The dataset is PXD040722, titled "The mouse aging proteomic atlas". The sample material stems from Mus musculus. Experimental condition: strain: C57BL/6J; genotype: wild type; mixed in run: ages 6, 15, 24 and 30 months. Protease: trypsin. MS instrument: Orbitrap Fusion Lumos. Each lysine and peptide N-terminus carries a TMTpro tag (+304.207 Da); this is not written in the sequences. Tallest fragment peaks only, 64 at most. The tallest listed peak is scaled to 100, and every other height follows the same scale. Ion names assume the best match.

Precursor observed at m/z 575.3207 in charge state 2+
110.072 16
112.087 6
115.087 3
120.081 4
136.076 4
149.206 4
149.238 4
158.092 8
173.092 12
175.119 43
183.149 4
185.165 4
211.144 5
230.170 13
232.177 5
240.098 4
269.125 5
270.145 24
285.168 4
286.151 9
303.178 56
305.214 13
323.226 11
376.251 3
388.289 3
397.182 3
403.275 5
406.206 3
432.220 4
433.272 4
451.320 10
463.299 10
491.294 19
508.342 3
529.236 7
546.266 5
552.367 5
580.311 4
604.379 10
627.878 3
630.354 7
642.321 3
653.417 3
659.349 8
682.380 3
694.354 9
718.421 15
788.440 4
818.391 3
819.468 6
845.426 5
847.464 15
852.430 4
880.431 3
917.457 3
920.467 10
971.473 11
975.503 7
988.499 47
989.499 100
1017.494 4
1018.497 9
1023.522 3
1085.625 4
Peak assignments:
y1 +R 175.12
y2 +Q 303.18
y5 +AGD 546.27
y6 +I 659.35
b1 +W 491.29
b2 +I 604.38
b5 +AGD 847.46
y1-NH3 158.09
y2-H2O 285.17
y2-NH3 286.15
y5-NH3 529.24
y6-NH3 642.32
a1 463.30
a5 819.47
R-NH3 immonium 112.09
whole tag 305.21
Proposed peptide: WIAGDQR, 40%; WIADGQR, 30%
These differ by one swap of neighbours.